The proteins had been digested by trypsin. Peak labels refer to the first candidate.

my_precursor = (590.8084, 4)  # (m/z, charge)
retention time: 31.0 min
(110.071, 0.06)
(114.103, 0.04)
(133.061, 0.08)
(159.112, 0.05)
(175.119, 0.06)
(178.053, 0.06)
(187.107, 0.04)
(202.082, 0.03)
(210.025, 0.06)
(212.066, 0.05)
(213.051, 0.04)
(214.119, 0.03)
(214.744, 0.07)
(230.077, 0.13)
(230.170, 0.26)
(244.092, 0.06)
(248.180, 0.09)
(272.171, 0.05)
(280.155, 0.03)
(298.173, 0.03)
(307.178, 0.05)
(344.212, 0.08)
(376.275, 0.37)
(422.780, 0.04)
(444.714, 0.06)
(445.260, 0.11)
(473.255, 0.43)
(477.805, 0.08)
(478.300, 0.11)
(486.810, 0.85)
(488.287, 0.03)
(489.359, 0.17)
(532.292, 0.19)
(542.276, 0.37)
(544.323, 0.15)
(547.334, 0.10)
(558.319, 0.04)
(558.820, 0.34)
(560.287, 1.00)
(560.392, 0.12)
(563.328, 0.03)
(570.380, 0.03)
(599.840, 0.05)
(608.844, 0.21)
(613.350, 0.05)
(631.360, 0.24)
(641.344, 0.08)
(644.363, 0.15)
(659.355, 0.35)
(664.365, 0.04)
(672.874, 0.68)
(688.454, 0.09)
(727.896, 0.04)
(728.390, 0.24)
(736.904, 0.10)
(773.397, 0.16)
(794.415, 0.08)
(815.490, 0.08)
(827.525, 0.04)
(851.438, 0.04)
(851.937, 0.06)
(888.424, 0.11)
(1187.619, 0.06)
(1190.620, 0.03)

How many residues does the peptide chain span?
The peptide has 18 residues.

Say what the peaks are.
int. SV-CO	159.11
int. SV	187.11
int. ND-CO	202.08
int. VN	214.12
int. ND	230.08
cleaved tag	230.17
int. DQ	244.09
b2	344.21
y1	376.28
y5++	422.78
a3	445.26
b3	473.26
y6-NH3++	478.30
y6++	486.81
y2	489.36
a4	532.29
b4-H2O	542.28
y7++	544.32
b4	560.29
y3	560.39
y8-H2O++	599.84
y8++	608.84
a5	631.36
b5-H2O	641.34
y9++	644.36
b5	659.36
y10-NH3++	664.37
y10++	672.87
y4	688.45
y11-H2O++	727.90
y11-NH3++	728.39
y11++	736.90
b6	773.40
y12++	794.42
y5-NH3	827.53
y13++	851.44
y13++ 13C	851.94
b7	888.42

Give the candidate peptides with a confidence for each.
[TMT6plex]-GGESVNDQGAEDQRQALK[TMT6plex], probability 0.99

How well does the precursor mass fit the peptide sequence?
Calculated m/z: 590.8106; error: -3.8 ppm.

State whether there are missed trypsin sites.
Yes, 1; the enzyme did not cut after R14.

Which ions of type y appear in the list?
y1, y2, y3, y4, y5, y6, y7, y8, y9, y10, y11, y12 and y13.